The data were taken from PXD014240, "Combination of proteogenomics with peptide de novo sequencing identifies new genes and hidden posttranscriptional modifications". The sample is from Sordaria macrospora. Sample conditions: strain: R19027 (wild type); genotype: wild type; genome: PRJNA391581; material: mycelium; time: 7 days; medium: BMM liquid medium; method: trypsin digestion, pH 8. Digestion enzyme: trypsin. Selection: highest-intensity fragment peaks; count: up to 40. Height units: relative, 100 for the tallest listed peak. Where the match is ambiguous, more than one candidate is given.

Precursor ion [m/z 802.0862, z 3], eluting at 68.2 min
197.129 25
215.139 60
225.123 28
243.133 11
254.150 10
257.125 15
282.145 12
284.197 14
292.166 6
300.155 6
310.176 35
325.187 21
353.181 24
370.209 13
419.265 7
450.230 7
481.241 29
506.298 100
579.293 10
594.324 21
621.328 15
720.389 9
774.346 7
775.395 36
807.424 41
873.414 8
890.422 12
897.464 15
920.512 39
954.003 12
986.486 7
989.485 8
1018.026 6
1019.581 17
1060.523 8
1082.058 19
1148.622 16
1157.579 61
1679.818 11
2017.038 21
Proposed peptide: ELGAQLIENC[Carbamidomethyl]KEVLSVDPVYK
Estimated confidence: 0.99
Elemental formula: C106H174N26O35S | Monoisotopic mass: 2403.2356 Da | Precursor mass error: +0.5 ppm | Bond coverage: 11 of 20 | Protein: Fatty acid synthase subunit alpha (SMACR_00841, A0A8S8ZM27) | Residues: 21-41 | Protein's organism: Sordaria macrospora | Precursor neutral mass: 2403.237 Da
Peak annotations: 506.30 is y4, 215.14 is a2, 807.42 is y7, 920.51 is y8, 310.18 is y2, 481.24 is b5-H2O, 225.12 is b2-H2O, 197.13 is internal PV, 353.18 is b4-H2O, 594.32 is b6-H2O, 2017.04 is y17-NH3, 1019.58 is y9, 1148.62 is y10, 257.13 is internal GAQ, 621.33 is y5, 370.21 is internal LGAQ, 282.15 is b3-H2O, 1679.82 is y14, 243.13 is b2, 720.39 is y6, 989.49 is b18-H2O++, 292.17 is y2-H2O, 300.16 is b3